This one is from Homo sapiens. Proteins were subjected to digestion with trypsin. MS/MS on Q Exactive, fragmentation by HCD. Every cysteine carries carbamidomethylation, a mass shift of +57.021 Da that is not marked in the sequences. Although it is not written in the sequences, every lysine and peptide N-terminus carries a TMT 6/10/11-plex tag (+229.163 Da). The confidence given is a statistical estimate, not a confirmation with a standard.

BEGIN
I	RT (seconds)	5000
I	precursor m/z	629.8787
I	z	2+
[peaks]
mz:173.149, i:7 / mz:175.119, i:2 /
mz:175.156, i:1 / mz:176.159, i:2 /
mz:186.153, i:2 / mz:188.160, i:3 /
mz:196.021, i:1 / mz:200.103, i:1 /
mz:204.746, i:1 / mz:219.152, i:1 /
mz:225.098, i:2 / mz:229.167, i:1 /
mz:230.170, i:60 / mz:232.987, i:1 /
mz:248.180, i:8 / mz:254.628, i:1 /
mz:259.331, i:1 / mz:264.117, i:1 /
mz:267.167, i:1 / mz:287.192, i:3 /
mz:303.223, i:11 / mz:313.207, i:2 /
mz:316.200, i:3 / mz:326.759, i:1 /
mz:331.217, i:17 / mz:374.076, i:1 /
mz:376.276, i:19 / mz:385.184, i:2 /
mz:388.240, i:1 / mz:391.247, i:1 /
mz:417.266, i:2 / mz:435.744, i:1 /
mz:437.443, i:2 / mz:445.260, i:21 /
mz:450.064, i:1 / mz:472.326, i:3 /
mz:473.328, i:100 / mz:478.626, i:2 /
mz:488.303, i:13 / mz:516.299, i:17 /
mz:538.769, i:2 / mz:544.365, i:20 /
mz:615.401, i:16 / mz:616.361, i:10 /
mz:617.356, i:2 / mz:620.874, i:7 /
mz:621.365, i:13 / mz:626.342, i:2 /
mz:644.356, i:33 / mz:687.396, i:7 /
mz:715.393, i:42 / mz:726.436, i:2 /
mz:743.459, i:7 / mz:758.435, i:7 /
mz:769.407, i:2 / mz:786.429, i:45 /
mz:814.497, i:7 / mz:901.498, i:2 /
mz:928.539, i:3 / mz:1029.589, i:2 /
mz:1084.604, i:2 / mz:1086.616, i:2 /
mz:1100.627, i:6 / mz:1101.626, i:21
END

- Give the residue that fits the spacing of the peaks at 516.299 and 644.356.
  They sit 128.057 apart, and that matches glutamine (Q) (residue mass 128.059).

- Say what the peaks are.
  473.328: y2+
230.170: cleaved tag
786.429: b6+
715.393: b5+
644.356: b4+
445.260: b2+
544.365: y3+
376.276: y1+
516.299: b3+
331.217: b1+
615.401: y4+
488.303: a3+
621.365: precursor-NH3++
303.223: a1+
616.361: a4+
758.435: a6+
814.497: y6+
687.396: a5+
620.874: precursor-H2O++
743.459: y5+
928.539: y7+
417.266: a2+
769.407: b6-NH3+
626.342: b4-H2O+
385.184: int(NAQA)
726.436: y5-NH3+
200.103: int(AQ)

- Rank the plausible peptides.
    TNAQAAPK	99%

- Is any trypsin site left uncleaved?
  No site was missed.